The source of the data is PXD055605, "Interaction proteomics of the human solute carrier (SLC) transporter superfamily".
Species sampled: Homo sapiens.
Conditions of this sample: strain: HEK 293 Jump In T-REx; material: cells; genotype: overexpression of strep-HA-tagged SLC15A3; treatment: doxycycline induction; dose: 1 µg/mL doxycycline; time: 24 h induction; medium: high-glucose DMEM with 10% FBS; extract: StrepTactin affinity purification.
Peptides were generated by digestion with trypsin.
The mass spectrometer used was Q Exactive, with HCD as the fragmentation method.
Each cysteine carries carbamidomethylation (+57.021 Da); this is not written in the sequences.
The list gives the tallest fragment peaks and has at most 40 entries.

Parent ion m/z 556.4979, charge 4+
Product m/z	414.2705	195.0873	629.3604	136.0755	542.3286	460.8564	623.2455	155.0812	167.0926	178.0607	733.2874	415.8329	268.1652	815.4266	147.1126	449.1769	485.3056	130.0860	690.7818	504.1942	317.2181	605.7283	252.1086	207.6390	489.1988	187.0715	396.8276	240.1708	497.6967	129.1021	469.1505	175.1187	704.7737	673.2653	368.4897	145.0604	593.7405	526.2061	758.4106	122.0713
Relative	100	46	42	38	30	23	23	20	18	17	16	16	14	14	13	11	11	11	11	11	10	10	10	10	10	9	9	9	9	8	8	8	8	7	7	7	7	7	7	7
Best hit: GHGHDHEHSHGGYGESGAPGIK
Confidence: high
Next best: none
Formula: C93H131N33O32 | Precursor mass error: -0.6 ppm | Intensity explained: 80% | Bond coverage: 14 of 21 | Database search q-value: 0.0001 | Source protein: Zinc transporter SLC39A7 (SLC39A7, Q92504) | Residues: 105-126 | Observed mass: 2221.962 Da | Order taken from the database: G1-H2, H4-D5, H6-S9, H10-G11, G20-I21
Fragment matches:
* 147.11 = y1
* 317.22 = y3
* 414.27 = y4
* 207.64 = y4++
* 485.31 = y5
* 542.33 = y6
* 629.36 = y7
* 758.41 = y8
* 815.43 = y9
* 195.09 = b2
* 252.11 = b3
* 504.19 = b5
* 497.70 = b9++
* 396.83 = b11+++
* 623.25 = b12++
* 415.83 = b12+++
* 704.77 = b13++
* 733.29 = b14++
* 489.20 = b14+++
* 129.10 = y1-H2O
* 130.09 = y1-NH3
* 167.09 = a2
* 145.06 = internal SG
* 155.08 = internal PG
* 187.07 = internal GE
* 268.17 = internal PGI
* 136.08 = imm Y